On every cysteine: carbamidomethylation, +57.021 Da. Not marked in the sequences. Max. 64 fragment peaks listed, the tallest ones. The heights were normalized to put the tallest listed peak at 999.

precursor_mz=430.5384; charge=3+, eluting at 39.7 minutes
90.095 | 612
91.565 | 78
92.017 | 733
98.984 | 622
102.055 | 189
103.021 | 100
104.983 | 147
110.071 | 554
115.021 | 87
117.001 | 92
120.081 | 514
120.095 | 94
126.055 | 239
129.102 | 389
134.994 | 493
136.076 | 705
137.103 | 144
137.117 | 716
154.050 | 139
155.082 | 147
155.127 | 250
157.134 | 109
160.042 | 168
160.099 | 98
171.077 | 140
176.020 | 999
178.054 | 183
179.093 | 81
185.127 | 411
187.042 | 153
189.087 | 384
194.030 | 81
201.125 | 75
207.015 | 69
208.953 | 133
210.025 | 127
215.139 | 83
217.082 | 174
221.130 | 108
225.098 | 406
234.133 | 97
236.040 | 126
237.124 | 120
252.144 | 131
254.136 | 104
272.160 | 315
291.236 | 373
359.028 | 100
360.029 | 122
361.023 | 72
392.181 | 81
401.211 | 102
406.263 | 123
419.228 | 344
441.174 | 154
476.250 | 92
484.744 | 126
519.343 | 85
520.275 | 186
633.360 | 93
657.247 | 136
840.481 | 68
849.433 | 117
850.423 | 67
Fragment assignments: y1+ +R[+10.0083] 185.127; y2+ +S 272.160; y3+ +F 419.228; y4+ +T 520.275; y5+ +L 633.360; y7+ +TD 849.433; b2+ +SE 217.082; b4+ +SH 441.174; b6+ +TD 657.247; y8-H2O++ 484.744; a2+ 189.087; Imm-E 102.055; Imm-H 110.071; Imm-F 120.081
Top hit: SESHTDLTFSR[+10.0083]
ID confidence: high
Other contenders: none found
Modifications: a heavy SILAC label on R11; Chemical formula: C47[13C]6H82N12[15N]4O21; Calculated monoisotopic mass: 1288.5923 Da; Mass error: +0.8 ppm; Explained intensity: 26%; Bond coverage: 7 of 10; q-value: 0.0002; Protein match: NF-kappa-B-repressing factor (NKRF, O15226); Location: 616-626; Precursor neutral mass: 1288.593 Da

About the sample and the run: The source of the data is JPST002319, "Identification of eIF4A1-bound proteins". Sample from Homo sapiens. The sample: strain: HEK293; material: cells; extract: streptavidin pulldown; silac mix: light naive cells vs heavy SBP-tagged eIF4A1-expressing cells. Digestion of the proteins employed trypsin. The measurements were made on Q Exactive.